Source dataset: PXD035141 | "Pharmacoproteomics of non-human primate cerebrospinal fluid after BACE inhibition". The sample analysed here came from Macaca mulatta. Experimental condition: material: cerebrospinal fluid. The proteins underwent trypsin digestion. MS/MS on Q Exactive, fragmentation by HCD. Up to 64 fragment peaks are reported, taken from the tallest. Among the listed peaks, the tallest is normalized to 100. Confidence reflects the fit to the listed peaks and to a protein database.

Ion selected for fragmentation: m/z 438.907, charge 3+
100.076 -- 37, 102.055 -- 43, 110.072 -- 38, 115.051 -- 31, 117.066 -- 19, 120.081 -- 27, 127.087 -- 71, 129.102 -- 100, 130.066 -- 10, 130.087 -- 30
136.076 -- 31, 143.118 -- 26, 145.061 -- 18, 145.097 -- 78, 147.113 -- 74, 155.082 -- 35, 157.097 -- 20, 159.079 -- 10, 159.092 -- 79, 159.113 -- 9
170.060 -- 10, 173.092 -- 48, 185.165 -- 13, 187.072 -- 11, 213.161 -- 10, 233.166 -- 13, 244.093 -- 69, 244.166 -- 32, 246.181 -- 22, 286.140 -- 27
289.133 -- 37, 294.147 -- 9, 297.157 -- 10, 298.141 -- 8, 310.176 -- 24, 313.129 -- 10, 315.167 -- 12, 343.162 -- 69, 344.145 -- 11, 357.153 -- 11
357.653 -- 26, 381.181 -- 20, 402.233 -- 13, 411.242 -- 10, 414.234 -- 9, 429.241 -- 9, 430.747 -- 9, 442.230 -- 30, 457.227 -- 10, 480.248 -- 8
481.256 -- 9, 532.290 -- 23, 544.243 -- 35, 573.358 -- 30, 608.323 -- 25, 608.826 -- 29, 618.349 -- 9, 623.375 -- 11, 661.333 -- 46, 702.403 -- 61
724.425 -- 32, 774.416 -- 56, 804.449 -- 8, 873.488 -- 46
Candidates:
1) VGGEVVIEC[+57.0215]KPK, 99%
Modified residues: carbamidomethylation on C9 | Chemical formula: C57H99N15O18S | Calculated monoisotopic mass: 1313.7013 Da | Explained intensity: 41% | Cleavages seen: 9 of 11 | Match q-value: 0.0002 | Species: Macaca mulatta | Precursor neutral mass: 1313.699 Da | Order taken from the database: G3-E4, C9-K10
Explained peaks:
* 102.055 = imm(E)
* 129.102 = a2
* 130.087 = y1-NH3
* 147.113 = y1
* 157.097 = b2
* 244.093 = GGE internal
* 244.166 = y2
* 286.140 = GEV internal
* 315.167 = a4
* 343.162 = b4
* 414.234 = a5
* 442.230 = b5
* 532.290 = y4
* 608.323 = y11^2
* 608.826 = y11^2 M+1
* 661.333 = y5
* 774.416 = y6
* 873.488 = y7